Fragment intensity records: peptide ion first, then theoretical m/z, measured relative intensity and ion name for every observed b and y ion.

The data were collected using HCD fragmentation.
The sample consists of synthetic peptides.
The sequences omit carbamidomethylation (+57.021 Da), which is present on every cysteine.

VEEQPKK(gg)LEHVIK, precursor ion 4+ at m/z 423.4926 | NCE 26
BEGIN PEAKS
147.113 [120] y1
229.118 [170] b2
248.666 [20] y4 2+
260.197 [70] y2
313.187 [10] y5 2+
359.265 [40] y3
369.729 [10] y6 2+
402.584 [40] y9 3+
444.902 [10] b10 3+
445.270 [10] y10 3+
488.284 [230] y11 3+
490.798 [50] y7 2+
496.324 [70] y4
515.619 [10] b12 3+
531.298 [659] y12 3+
554.846 [60] y8 2+
603.372 [999] y9 2+
625.367 [70] y5
666.849 [60] b10 2+
667.401 [100] y10 2+
716.383 [10] b11 2+
731.922 [50] y11 2+
738.451 [40] y6
980.589 [20] y7
END PEAKS

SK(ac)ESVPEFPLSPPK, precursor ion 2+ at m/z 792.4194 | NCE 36
BEGIN PEAKS
147.113 [30] y1
244.166 [220] y2
258.145 [719] b2
341.218 [999] y3
387.187 [390] b3
428.250 [200] y4
474.219 [70] b4
573.288 [10] b5
638.387 [280] y6
785.456 [120] y7
914.498 [10] y8
1011.551 [460] y9
1110.619 [30] y10
1197.651 [40] y11
1326.694 [30] y12
END PEAKS

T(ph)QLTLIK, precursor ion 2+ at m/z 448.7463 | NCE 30
BEGIN PEAKS
147.113 [539] y1
260.197 [360] y2
358.239 [120] y6 2+
373.281 [140] y3
474.329 [380] y4
587.413 [999] y5
715.471 [659] y6
END PEAKS

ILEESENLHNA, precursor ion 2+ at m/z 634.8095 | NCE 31
BEGIN PEAKS
204.098 [50] y2
227.175 [649] b2
341.157 [539] y3
356.218 [120] b3
454.241 [120] y4
485.261 [30] b4
568.284 [150] y5
578.267 [30] y10 2+
697.326 [120] y6
784.358 [410] y7
815.378 [30] b7
913.401 [450] y8
1042.444 [999] y9
1155.528 [280] y10
END PEAKS